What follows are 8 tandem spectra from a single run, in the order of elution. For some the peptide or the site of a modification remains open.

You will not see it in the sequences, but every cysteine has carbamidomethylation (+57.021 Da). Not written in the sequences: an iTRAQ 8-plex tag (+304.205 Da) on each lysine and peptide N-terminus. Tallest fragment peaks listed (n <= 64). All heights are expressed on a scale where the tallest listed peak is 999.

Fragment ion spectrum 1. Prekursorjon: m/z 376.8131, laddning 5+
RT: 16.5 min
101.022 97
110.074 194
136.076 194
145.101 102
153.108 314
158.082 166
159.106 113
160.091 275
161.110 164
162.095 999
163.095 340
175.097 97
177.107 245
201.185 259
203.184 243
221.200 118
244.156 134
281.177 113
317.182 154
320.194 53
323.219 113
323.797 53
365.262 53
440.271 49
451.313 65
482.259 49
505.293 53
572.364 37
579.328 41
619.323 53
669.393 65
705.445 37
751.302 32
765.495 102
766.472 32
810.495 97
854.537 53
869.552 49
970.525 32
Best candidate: unidentified

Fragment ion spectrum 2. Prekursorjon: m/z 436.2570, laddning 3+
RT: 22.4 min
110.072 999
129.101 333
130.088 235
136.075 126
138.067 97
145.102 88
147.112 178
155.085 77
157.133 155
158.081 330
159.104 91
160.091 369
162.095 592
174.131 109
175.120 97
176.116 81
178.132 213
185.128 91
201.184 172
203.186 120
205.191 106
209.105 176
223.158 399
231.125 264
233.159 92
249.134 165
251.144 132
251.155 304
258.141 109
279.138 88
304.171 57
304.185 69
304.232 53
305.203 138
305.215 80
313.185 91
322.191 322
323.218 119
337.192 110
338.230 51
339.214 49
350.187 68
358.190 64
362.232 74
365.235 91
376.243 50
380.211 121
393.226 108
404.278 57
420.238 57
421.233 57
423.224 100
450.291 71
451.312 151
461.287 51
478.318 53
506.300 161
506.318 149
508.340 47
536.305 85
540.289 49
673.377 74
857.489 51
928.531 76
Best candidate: SPSPRRFR
Probability correct: 0.30
Explained peaks:
175.12 → y1
305.22 → intact tag
322.19 → y2
673.38 → b4

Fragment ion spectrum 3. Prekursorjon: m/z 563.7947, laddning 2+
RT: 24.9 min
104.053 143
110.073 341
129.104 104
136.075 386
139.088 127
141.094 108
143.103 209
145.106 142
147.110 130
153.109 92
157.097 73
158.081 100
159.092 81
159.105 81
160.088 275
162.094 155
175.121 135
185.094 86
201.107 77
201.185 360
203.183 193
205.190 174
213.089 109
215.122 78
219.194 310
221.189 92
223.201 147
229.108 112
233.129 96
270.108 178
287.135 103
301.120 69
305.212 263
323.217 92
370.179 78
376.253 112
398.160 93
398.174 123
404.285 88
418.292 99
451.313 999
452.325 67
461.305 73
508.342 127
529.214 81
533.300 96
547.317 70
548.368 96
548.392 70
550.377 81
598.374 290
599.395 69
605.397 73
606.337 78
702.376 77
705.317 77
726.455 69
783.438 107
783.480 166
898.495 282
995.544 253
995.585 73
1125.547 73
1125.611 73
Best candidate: no reliable match

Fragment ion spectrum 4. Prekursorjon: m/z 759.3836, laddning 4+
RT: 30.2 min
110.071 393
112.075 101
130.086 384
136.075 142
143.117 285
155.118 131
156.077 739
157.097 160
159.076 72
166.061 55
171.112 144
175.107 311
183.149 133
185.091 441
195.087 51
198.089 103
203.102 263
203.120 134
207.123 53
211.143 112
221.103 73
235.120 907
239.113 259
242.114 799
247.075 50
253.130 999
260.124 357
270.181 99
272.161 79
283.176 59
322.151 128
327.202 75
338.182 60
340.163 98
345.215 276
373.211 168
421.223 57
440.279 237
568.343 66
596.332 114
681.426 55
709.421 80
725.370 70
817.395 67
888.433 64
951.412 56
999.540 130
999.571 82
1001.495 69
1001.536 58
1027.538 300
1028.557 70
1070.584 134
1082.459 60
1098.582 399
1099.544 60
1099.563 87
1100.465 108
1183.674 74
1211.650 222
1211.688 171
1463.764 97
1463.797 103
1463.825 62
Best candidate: no confident match

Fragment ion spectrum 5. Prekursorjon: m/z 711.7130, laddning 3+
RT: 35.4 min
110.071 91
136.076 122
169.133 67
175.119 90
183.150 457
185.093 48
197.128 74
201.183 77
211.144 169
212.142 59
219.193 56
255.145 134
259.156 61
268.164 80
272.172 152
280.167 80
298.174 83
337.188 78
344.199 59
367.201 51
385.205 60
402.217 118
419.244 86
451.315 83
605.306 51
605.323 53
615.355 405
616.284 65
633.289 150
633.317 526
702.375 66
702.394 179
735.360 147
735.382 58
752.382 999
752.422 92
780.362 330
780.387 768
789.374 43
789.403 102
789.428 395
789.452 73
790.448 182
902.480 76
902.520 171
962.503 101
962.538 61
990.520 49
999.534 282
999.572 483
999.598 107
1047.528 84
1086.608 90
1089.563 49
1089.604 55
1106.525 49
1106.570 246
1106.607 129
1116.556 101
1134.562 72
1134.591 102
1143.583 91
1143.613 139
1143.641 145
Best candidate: unassigned

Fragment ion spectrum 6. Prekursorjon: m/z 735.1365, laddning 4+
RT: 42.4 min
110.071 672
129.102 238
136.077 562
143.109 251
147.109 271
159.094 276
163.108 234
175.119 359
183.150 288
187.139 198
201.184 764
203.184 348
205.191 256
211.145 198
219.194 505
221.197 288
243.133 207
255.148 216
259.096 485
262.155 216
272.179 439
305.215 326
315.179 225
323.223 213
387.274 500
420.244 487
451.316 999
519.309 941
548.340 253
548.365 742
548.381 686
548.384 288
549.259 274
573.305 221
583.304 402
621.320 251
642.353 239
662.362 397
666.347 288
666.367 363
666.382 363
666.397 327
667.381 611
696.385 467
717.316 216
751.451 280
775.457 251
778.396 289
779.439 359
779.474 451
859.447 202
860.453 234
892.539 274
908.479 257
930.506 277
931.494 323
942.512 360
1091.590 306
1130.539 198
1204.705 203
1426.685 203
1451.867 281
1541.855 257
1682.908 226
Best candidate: DELLTSQLIDHLMGESDGMPK
Probability correct: 0.80
Explained peaks:
110.07 → imm. H
420.24 → b1
451.32 → y1
548.37 → y2
662.36 → b3
775.46 → b4
1091.59 → b7
1682.91 → b12

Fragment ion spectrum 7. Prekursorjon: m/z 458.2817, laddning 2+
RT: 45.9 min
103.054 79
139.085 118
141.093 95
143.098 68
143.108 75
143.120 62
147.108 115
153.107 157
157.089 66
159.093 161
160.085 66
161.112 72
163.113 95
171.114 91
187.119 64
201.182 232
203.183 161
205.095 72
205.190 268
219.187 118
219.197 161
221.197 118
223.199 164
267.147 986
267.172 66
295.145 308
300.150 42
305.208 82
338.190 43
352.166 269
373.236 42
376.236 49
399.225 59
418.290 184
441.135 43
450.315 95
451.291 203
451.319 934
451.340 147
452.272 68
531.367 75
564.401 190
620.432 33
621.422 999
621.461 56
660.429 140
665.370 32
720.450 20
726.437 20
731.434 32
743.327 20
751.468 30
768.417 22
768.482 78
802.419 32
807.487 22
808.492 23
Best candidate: not identified

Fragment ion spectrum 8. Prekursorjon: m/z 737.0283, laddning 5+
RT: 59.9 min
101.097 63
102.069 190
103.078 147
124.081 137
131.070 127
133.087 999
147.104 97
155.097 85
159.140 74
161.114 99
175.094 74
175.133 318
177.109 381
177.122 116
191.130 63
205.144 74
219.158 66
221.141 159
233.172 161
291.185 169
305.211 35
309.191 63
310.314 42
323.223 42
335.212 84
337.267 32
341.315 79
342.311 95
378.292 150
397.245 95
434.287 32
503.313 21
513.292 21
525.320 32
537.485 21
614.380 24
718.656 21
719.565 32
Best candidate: no confident match

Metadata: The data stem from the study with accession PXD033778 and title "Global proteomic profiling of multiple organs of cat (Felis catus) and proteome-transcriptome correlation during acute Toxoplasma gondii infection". Sample: Felis catus. The sample: time: 7 days post-infection. Protease for the digest: trypsin. The instrument in this experiment was TripleTOF 5600.